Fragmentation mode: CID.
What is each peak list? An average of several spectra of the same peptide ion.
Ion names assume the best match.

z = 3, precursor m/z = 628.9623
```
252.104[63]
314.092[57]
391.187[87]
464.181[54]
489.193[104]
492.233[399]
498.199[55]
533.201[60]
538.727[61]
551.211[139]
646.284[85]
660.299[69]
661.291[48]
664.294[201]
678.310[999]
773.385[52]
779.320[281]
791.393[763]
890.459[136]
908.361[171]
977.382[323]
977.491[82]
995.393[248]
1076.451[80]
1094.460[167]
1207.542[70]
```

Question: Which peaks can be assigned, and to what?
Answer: b2 = 252.104, y3 = 391.187, b4 = 464.181, b9-H2O^2 = 489.193, y4 = 492.233, b9^2 = 498.199, b5-H2O = 533.201, b10-H2O^2 = 538.727, b5 = 551.211, b6-H2O = 646.284, y5-H2O = 660.299, b6 = 664.294, y5 = 678.310, y6-H2O = 773.385, b7 = 779.320, y6 = 791.393, y7 = 890.459, b8 = 908.361, b9-H2O = 977.382, y8 = 977.491, b9 = 995.393, b10-H2O = 1076.451, b10 = 1094.460, b11 = 1207.542

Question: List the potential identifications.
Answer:
1) HNPDSLDESVLWTESR - firm, 99%

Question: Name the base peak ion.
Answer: Assignment for m/z 678.310: y5, i.e. the last 5 residues (WTESR), charge 1+.

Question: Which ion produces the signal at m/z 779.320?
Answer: m/z 779.320, ion b7, the first 7 residues (HNPDSLD), charge 1+.

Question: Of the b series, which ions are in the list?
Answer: b2, b4, b5, b6, b7, b8, b9, b10 and b11.